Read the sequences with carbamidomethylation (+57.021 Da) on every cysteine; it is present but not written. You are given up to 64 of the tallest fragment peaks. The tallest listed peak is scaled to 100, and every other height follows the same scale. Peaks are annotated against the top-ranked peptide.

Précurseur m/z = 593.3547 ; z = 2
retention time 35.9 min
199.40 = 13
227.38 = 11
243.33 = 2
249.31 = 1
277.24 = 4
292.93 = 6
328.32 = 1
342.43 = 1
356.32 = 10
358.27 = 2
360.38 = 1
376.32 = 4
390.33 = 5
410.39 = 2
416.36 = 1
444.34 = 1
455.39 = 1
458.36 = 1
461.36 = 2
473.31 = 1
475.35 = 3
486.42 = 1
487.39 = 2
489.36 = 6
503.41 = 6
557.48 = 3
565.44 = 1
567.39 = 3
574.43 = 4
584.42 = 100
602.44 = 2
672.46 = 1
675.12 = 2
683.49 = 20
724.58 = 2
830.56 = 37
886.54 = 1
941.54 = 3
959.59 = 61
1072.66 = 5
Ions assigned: 416.36 (y(4)), 292.93 (y(6)(2+) +PA), 683.49 (y(7) +V), 830.56 (y(8) +F), 959.59 (y(9) +E), 1072.66 (y(10) +L), 227.38 (b(2) +LL), 356.32 (b(3) +E), 503.41 (b(4) +F), 602.44 (b(5) +V), 567.39 (y(6)-17), 941.54 (y(9)-18), 199.40 (a(2)), 475.35 (a(4)), 574.43 (a(5))
Best hit: LLEFVPAAVAR 99%
Mods: none
Elemental formula: C56H92N14O14
Error: +2.6 ppm
Share of listed intensity explained: 56%
Bond coverage: 6 of 10
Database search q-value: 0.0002
Order not fixed by the main ion series: P6-A7, A8-R11

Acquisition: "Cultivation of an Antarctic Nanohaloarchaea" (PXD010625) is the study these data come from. The sample: run type: fraction series; organism: Candidatus Nanohaloarchaeum antarcticus with Halorubrum lacusprofundi (enrichment co-culture); material: cells (whole cell protein extract); extract: SDS-PAGE gel slice, in-gel trypsin digest; fraction: gel slice below 52 kDa. Proteins were cut into peptides with trypsin. Recorded on Orbitrap Fusion Lumos. Fragment m/z values are accurate only to about 0.5.